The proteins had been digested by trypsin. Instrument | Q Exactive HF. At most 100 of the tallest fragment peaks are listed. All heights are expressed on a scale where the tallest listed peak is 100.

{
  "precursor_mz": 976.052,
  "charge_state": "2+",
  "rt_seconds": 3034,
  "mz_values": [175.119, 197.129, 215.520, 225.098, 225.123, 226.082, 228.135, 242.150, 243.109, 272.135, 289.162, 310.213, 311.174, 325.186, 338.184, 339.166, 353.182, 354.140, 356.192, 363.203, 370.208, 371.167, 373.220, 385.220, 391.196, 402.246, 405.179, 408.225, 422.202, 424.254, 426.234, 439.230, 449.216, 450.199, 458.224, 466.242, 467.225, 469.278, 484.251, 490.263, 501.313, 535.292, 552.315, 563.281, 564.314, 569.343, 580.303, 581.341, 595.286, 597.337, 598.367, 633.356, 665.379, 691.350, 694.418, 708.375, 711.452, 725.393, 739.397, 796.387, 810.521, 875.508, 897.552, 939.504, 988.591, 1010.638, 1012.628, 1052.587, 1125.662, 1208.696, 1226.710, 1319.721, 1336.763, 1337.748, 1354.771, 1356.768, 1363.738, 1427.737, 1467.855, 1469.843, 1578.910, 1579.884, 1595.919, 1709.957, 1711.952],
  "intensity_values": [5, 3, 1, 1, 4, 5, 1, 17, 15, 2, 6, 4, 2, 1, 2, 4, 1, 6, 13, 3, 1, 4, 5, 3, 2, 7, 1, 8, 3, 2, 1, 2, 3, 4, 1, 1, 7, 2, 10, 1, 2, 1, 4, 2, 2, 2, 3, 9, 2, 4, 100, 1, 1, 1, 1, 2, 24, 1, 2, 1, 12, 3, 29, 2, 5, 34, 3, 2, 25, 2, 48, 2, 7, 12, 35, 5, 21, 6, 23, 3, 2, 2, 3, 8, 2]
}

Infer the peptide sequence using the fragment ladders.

The precursor's neutral mass is 1950.089 Da, given m/z 976.052 and charge 2+.

With water plus a proton (19.018) as the starting point, the y ladder from the C-terminus reads:
y1 175.119: +156.101 = R
y2 289.162: +114.043 = N
y3 402.246: +113.084 = L/I
y4 501.313: +99.067 = V
y5 598.367: +97.054 = P
y6 711.452: +113.085 = L/I
y7 810.521: +99.069 = V
y8 897.552: +87.031 = S
y9 1010.638: +113.086 = L/I
y10 1125.662: +115.024 = D
y11 1226.710: +101.048 = T
y12 1354.771: +128.061 = Q
y13 1467.855: +113.084 = L/I
y14 1595.919: +128.064 = Q
y15 1709.957: +114.038 = N
Interval from the last y ion to the full peptide (MH+): 241.14 = maybe L/I + Q; order not shown

b ladder as read from the N-terminus, with a proton (1.007) as the base:
b2 242.150: +241.143 = maybe L/I + Q; order not shown
b3 356.192: +114.042 = N
b4 484.251: +128.059 = Q
b5 597.337: +113.086 = L/I
b6 725.393: +128.056 = Q

Result: [241.143 Da]NQLQTDLSVLPVLNR, incomplete where a mass is shown. Read L as L or I.

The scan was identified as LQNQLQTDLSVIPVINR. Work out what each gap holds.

- LQ: calculated 241.143, observed 241.143
Calculated mass 1950.090 Da; observed 1950.089 Da.

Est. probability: 99%
Matched peaks:
175.119: y1
197.129: int(PV)
225.123: b2-17
228.135: int(IN)
242.150: b2
243.109: int(QN)
272.135: y2-17
289.162: y2
310.213: int(VIP)
338.184: b3-18
339.166: b3-17
356.192: b3
370.208: int(QLQ)
371.167: int(QNQ)
385.220: y3-17
402.246: y3
424.254: int(PVIN)
458.224: int(LQTD)
466.242: b4-18
467.225: b4-17
484.251: b4
501.313: y4
569.343: a5
580.303: b5-17
581.341: y5-17
597.337: b5
598.367: y5
711.452: y6
725.393: b6
810.521: y7
897.552: y8
1010.638: y9
1125.662: y10
1208.696: y11-18
1226.710: y11
1336.763: y12-18
1337.748: y12-17
1354.771: y12
1467.855: y13
1595.919: y14
1709.957: y15